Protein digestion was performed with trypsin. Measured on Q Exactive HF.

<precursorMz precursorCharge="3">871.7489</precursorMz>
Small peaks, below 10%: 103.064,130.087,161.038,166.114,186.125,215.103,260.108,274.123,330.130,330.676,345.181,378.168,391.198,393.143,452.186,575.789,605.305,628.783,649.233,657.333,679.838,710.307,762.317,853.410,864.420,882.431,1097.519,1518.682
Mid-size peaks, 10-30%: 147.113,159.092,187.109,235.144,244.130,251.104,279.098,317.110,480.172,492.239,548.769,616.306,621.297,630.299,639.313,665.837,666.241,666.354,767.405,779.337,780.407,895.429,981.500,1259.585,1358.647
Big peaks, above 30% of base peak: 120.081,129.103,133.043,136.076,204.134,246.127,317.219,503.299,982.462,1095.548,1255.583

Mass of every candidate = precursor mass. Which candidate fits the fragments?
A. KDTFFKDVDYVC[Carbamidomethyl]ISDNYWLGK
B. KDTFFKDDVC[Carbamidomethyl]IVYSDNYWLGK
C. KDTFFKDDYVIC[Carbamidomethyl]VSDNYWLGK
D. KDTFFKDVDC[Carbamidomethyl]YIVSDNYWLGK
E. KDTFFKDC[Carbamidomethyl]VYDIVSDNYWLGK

A, peptide KDTFFKDVDYVC[Carbamidomethyl]ISDNYWLGK. Per candidate, the matched b and y ions number 23 for A, 16 for B, 17 for C, 18 for D and 15 for E.

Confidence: 0.99
Peak annotations: 120.081 F immonium; 129.103 y1-H2O; 130.087 y1-NH3; 133.043 C(cam) immonium; 136.076 Y immonium; 147.113 y1; 159.092 W immonium; 186.125 y2-H2O; 187.109 y2-NH3; 204.134 y2; 215.103 internal-DV; 244.130 b2; 246.127 internal-C[Carbamidomethyl]I-CO; 251.104 internal-DY-CO; 260.108 internal-VC[Carbamidomethyl]; 274.123 internal-C[Carbamidomethyl]I; 279.098 internal-DY; 317.110 internal-SDN; 317.219 y3; 330.130 internal-DVD; 345.181 b3; 378.168 internal-VDY; 391.198 internal-FKD; 393.143 internal-DNY; 480.172 internal-SDNY; 492.239 b4; 503.299 y4; 548.769 b9++; 621.297 b5-H2O; 630.299 b10++; 639.313 b5; 666.354 y5; 679.838 b11++; 767.405 b6; 780.407 y6; 864.420 b7-H2O; 882.431 b7; 895.429 y7; 981.500 b8; 982.462 y8; 1095.548 y9; 1255.583 y10; 1259.585 b10; 1358.647 b11; 1518.682 b12